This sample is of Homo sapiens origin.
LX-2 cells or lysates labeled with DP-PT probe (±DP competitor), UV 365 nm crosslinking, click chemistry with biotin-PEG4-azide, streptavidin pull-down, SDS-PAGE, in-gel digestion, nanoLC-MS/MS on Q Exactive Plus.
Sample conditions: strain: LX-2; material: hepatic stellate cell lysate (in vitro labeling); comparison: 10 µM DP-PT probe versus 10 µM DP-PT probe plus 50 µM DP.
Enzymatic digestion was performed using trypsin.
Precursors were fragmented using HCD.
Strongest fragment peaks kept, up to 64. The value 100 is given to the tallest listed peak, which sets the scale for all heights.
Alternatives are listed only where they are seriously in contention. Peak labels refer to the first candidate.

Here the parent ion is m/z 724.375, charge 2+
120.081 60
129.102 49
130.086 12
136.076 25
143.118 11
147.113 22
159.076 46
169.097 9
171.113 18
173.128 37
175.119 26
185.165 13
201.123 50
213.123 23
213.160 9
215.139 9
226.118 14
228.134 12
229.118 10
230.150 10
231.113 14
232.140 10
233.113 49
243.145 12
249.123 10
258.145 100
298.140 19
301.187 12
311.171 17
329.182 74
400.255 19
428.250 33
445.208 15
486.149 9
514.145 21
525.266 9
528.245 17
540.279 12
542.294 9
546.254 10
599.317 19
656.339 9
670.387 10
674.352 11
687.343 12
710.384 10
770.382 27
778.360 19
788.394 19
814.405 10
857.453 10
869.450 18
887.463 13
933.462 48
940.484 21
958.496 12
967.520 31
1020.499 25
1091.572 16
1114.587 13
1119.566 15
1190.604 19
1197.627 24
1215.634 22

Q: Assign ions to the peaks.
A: 233.113: y2 +VD, 778.360: y7, 1020.499: y9 +NK, 1119.566: y10 +V, 1190.604: y11 +A, 159.076: b2 +TG, 258.145: b3 +V, 329.182: b4 +A, 428.250: b5 +V, 542.294: b6 +N, 670.387: b7 +K, 967.520: b10 +PAE, 1114.587: b11 +F, 1215.634: b12 +T, 311.171: b4-H2O, 525.266: b6-NH3, 1197.627: b12-H2O, 599.317: b12-H2O++, 230.150: a3, 301.187: a4, 400.255: a5, 143.118: int. VA-CO, 169.097: int. PA, 171.113: int. VA, 173.128: int. TV-CO, 201.123: int. TV, 228.134: int. GVA, 231.113: int. FT-H2O, 243.145: int. NK, 249.123: int. FT, 298.140: int. PAE, 445.208: int. PAEF, 546.254: int. PAEFT, 120.081: imm F

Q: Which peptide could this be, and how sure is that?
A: TGVAVNKPAEFTVD
Assignment confidence: secure, 99%
Next best: none